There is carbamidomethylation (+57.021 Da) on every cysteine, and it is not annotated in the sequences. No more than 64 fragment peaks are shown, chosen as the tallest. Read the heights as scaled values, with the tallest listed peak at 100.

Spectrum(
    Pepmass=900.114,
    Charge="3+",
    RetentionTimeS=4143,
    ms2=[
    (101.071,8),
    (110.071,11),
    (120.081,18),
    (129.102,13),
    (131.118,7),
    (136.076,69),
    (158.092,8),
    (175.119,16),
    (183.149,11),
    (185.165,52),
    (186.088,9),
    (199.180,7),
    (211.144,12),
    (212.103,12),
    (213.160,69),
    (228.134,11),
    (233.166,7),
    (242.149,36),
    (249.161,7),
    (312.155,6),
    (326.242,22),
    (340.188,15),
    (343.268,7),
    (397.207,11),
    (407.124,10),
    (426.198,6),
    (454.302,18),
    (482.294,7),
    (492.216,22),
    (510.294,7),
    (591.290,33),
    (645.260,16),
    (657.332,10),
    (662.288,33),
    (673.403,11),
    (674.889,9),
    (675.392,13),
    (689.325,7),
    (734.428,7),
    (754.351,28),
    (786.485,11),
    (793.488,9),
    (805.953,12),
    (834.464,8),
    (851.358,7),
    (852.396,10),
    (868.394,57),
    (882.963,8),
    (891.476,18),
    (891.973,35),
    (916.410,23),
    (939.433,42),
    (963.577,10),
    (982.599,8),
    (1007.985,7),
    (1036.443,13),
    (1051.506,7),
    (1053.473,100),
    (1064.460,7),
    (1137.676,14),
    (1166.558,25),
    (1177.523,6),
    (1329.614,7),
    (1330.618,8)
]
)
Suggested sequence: VILQPLEGIM[Oxidation]GSDYINANYVD[Dehydrated]GYR, 85%
Modified residues: oxidation on M10 and dehydration on D21
Neutral mass: 2697.320 Da
Residues whose order the peaks leave open: V1-I2, P5-E7, G8-I9, M10-D13, D21-Y23
Explained peaks: 101.071 Q immonium | 136.076 Y immonium | 158.092 y1-NH3 | 175.119 y1 | 183.149 internal-PL-CO | 185.165 a2 | 186.088 internal-NA | 211.144 internal-PL | 213.160 b2 | 228.134 internal-IN | 242.149 internal-LQ | 326.242 b3 | 340.188 internal-PLE | 397.207 internal-PLEG | 407.124 internal-M[Oxidation]GSD | 454.302 b4 | 492.216 y4 | 510.294 internal-PLEGI | 591.290 y5 | 657.332 internal-PLEGIM[Oxidation] | 754.351 y6 | 793.488 b7 | 851.358 y7-NH3 | 868.394 y7 | 916.410 y16-NH3^2 | 939.433 y8 | 963.577 b9 | 1036.443 y9-NH3 | 1053.473 y9 | 1166.558 y10 | 1329.614 y11 | 1330.618 y11+i

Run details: The study covers Mus musculus and Rattus norvegicus. enzyme=trypsin.